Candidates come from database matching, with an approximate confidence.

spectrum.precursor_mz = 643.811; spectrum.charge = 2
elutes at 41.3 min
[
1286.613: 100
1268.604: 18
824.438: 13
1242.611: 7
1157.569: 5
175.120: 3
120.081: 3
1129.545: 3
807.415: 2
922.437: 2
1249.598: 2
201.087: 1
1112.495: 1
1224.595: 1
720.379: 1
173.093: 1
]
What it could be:
1. EAFDSTSRFAR (90%)
Elemental formula: C55H83N17O19 | Calculated monoisotopic mass: 1285.6051 Da | Share of listed intensity explained: 81% | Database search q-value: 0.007 | Protein match: 3-hydroxy-3-methylglutaryl-coenzyme A reductase (HMGCR, P04035)
What each peak is: [(175.12, "y1"), (824.44, "y7"), (1157.57, "y10"), (201.09, "b2"), (1112.50, "b10"), (720.38, "y6-NH3"), (807.42, "y7-NH3"), (922.44, "y8-NH3"), (173.09, "a2"), (1286.61, "prec"), (120.08, "imm(F)")]

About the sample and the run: In terms of species, the sample is from Homo sapiens. Experimental condition: extract: MHC class I immunoprecipitated peptides. Take into account that no protease digestion was applied to these peptides. Source instrument: orbitrap.